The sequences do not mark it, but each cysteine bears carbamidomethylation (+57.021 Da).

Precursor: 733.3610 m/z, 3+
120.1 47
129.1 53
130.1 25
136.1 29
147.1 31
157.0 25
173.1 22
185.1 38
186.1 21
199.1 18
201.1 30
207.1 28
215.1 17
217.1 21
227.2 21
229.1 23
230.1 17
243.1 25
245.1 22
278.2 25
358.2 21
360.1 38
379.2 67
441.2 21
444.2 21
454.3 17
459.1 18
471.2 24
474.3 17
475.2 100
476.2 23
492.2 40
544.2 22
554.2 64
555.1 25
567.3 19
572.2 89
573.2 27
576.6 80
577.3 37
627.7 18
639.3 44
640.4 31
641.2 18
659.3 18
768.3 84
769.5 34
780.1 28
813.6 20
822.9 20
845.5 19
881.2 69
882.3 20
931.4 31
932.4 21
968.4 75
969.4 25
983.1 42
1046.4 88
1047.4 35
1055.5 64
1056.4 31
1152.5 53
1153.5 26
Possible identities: {"KNDITPFDDPSSLEFLTMK": "confident"}
Formula: C98H152N22O33S; Precursor mass error: -0.1 ppm; Intensity explained: 62%; Backbone bonds with an ion: 14 of 18; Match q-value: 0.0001; Residues whose order the peaks leave open: K1-N2, T5-D8
Ions assigned:
m/z 120.1: Imm-F
m/z 129.1: y1-H2O
m/z 147.1: y1
m/z 215.1: a2
m/z 243.1: b2
m/z 278.2: y2
m/z 358.2: b3
m/z 379.2: y3
m/z 441.2: y7²⁺
m/z 471.2: b4
m/z 492.2: y4
m/z 544.2: a5
m/z 554.2: b5-H2O
m/z 555.1: b5-H2O iso1
m/z 572.2: b5 or b10²⁺
m/z 576.6: y10²⁺
m/z 639.3: y5
m/z 659.3: b12²⁺
m/z 768.3: y6
m/z 769.5: y6 iso1
m/z 881.2: y7
m/z 882.3: y7 iso1
m/z 931.4: b8
m/z 932.4: b8 iso1
m/z 968.4: y8
m/z 969.4: y8 iso1
m/z 1046.4: b9
m/z 1047.4: b9 iso1
m/z 1055.5: y9
m/z 1056.4: y9 iso1
m/z 1152.5: y10
m/z 1153.5: y10 iso1

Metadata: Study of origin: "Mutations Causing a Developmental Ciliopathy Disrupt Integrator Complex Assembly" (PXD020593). Organisms in this study: Drosophila melanogaster and Homo sapiens. Sample details: strain: S2. Digestion was done with trypsin. The experiment used Orbitrap Fusion as its mass spectrometer. Fragment m/z values are accurate only to about 0.5.